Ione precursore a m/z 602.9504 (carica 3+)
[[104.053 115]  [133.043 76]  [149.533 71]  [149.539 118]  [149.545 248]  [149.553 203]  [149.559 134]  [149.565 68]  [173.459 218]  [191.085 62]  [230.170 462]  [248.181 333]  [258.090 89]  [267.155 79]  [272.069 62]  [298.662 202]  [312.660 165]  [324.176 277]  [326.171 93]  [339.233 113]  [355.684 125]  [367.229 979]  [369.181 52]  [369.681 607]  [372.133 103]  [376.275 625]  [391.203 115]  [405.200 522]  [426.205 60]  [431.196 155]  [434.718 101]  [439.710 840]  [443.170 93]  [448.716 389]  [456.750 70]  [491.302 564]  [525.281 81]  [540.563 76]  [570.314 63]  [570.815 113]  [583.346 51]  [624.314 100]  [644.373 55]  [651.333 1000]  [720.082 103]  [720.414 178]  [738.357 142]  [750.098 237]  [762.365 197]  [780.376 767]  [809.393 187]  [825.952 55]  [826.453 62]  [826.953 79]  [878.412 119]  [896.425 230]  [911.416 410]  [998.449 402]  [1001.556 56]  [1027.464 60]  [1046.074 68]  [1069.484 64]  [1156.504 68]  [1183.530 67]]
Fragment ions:
376.275 y1 +K[+229.1629]
491.302 y2 +D
651.333 y3 +C[+57.0215]
326.171 y3^2
780.376 y4 +E
911.416 y5 +M
998.449 y6 +S
1069.484 y7 +A
1183.530 y8 +N
367.229 b1 +[+229.1629]-H
624.314 b3 +PC[+57.0215]
312.660 b3^2
738.357 b4 +N
369.681 b4^2
809.393 b5 +A
405.200 b5^2
896.425 b6 +S
448.716 b6^2
1027.464 b7 +M
1156.504 b8 +E
762.365 y4-H2O
878.412 b6-H2O
439.710 b6-H2O^2
339.233 a1
258.090 PC[+57.0215] internal
372.133 PC[+57.0215]N internal
443.170 PC[+57.0215]NA internal
104.053 immonium M
133.043 immonium C(cam)
230.170 cleaved tag
ID: [+229.1629]-HPC[+57.0215]NASMEC[+57.0215]DK[+229.1629] (prob. 0.99)
Modified residues: a TMT 6/10/11-plex tag on the N-terminus, carbamidomethylation on C3, carbamidomethylation on C9 and a TMT 6/10/11-plex tag on K11
Calculated mass: 1805.8265 Da
Precursor error: +1.6 ppm
Intensity explained: 71%
Cleavages seen: 9 of 10
Protein match: Zinc finger protein 330 (ZNF330, Q9Y3S2)
Location: 34-44
Residues the ladder does not order: P2-C3

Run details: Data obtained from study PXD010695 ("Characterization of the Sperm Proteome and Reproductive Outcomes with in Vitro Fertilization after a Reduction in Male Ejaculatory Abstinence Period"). The sample analysed here came from Homo sapiens. Recorded for this sample: material: sperm from semen; clinical group: normal. Protease for the digest: trypsin. Setup: Orbitrap Fusion, HCD.